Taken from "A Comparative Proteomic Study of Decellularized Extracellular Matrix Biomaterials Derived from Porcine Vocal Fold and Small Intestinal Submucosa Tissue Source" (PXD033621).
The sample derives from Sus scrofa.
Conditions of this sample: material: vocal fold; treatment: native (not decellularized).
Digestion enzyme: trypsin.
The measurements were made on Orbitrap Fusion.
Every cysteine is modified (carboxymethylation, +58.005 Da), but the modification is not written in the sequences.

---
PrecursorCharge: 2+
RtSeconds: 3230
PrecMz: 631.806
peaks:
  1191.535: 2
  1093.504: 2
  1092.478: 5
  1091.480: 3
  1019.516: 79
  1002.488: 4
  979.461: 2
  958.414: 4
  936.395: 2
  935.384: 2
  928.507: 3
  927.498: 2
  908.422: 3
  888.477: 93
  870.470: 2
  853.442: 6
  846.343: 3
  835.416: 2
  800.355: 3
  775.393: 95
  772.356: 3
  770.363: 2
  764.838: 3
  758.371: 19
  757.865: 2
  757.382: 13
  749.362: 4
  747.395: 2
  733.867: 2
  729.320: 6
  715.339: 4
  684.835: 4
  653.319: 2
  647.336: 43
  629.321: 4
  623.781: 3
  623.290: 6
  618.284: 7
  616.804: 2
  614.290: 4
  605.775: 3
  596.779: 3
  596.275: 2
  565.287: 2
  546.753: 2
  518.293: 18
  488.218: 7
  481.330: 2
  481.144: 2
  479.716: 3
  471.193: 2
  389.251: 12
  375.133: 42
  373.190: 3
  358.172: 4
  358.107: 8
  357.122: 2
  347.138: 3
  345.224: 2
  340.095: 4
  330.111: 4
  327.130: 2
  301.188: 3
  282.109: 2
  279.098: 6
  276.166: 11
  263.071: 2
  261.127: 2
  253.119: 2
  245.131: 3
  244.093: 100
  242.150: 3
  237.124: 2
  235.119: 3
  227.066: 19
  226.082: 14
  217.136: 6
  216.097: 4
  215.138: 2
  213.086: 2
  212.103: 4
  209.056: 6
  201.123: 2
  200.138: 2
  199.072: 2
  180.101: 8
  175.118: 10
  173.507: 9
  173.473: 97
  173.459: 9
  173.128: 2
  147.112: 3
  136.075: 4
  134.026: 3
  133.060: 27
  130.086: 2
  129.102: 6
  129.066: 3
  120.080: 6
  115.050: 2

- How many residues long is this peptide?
  10 amino acid residues.

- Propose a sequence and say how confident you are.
  DQMLQEELTR
Chance of being right: 99%
Competing matches: none found

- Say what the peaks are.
    175.118 y1
  215.138 int LT
  216.097 a2
  217.136 int ML-CO
  226.082 b2-H2O
  227.066 b2-NH3
  242.150 int LQ
  244.093 b2
  245.131 int ML
  276.166 y2
  347.138 a3
  357.122 b3-H2O
  358.107 b3-NH3
  373.190 int QML
  375.133 b3
  389.251 y3
  471.193 b4-NH3
  488.218 b4
  518.293 y4
  565.287 y9-H2O++
  623.290 precursor-NH3++
  629.321 y5-H2O
  647.336 y5
  757.382 y6-H2O
  758.371 y6-NH3
  775.393 y6
  870.470 y7-H2O
  888.477 y7
  1002.488 y8-NH3
  1019.516 y8

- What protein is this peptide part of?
  Actinin alpha 3 (ACTN3, A0A5G2QU26), residues 632 to 641 (shared; other genes: 13).

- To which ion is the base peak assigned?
  The peak at m/z 244.093 is b2: the first 2 residues (DQ), charge 1+.

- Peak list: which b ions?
  b2, b3 and b4.